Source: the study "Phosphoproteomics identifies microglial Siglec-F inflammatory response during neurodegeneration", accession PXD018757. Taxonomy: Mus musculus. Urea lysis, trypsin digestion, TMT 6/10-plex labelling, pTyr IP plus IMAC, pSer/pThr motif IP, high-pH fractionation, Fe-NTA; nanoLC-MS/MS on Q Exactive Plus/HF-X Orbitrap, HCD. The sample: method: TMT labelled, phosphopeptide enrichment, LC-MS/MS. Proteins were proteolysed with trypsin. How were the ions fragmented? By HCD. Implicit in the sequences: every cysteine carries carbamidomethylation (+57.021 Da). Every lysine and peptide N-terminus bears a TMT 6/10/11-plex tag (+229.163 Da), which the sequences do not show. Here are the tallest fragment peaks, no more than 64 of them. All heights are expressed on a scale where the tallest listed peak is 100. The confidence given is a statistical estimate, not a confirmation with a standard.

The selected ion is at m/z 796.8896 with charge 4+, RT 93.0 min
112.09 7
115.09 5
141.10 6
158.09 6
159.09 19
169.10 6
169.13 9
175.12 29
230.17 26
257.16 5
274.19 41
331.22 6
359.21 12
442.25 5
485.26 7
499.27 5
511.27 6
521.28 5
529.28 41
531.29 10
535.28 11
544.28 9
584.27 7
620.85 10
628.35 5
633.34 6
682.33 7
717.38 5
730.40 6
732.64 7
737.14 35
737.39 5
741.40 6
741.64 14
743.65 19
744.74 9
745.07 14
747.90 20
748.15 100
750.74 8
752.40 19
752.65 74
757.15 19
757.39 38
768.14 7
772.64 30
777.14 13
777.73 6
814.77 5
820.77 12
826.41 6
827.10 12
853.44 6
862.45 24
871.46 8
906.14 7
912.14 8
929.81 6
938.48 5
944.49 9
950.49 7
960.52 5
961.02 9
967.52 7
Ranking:
* ETS[+79.9663]PTRGEPVPAWEGKS[+79.9663]PEQEVR, medium, 70%
* ET[+79.9663]SPTRGEPVPAWEGKS[+79.9663]PEQEVR, very low, 30%
These differ only in where the modification sits.
Protein match: Microtubule-associated protein 1A (Map1a, Q9QYR6) | Measured neutral mass: 3183.529 Da
Interpreted peaks for the leading candidate:
112.09 7 immonium R-NH3
115.09 5 ?
141.10 6 ?
158.09 6 y1-NH3
159.09 19 immonium W
169.10 6 ?
169.13 9 ?
175.12 29 y1
230.17 26 cleaved tag
257.16 5 y2-NH3
274.19 41 y2
331.22 6 a1
359.21 12 b1
442.25 5 b2-H2O
485.26 7 ?
499.27 5 ?
511.27 6 ?
521.28 5 ?
529.28 41 b3-H3PO4
531.29 10 y4
535.28 11 b8-H3PO4^2+
544.28 9 ?
584.27 7 b8^2+
620.85 10 y9-H3PO4^2+
628.35 5 ?
633.34 6 b10-H3PO4^2+
682.33 7 b10^2+
717.38 5 b12-H3PO4^2+
730.40 6 ?
732.64 7 ?
737.14 35 ?
737.39 5 ?
741.40 6 ?
741.64 14 ?
743.65 19 ?
744.74 9 ?
745.07 14 ?
747.90 20 ?
748.15 100 ?
750.74 8 ?
752.40 19 ?
752.65 74 ?
757.15 19 ?
757.39 38 y6
768.14 7 ?
772.64 30 ?
777.14 13 ?
777.73 6 ?
814.77 5 ?
820.77 12 ?
826.41 6 y7-H3PO4
827.10 12 ?
853.44 6 ?
862.45 24 y13-H3PO4^2+
871.46 8 ?
906.14 7 ?
912.14 8 ?
929.81 6 ?
938.48 5 ?
944.49 9 ?
950.49 7 ?
960.52 5 y15-H3PO4^2+
961.02 9 y15-H3PO4^2+ isotope
967.52 7 ?